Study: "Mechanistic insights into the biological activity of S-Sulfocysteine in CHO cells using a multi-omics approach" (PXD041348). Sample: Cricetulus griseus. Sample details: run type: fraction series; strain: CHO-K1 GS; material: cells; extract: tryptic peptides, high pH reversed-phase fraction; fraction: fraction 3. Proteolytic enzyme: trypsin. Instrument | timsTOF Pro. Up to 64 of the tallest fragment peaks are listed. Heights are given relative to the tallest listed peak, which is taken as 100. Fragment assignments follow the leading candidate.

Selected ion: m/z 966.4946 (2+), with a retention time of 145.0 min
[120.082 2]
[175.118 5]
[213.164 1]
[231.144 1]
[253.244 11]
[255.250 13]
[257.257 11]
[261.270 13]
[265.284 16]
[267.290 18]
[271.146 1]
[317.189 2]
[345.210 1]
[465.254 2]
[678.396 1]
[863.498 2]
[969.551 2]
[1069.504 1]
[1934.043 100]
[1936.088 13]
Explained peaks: {"y1": 175.118, "y9": 1069.504, "b1": 465.254, "b5": 863.498, "F immonium": 120.082}
Candidates: {"(+304.21)-C(+57.02)VISVPSFFTDAER": 0.60}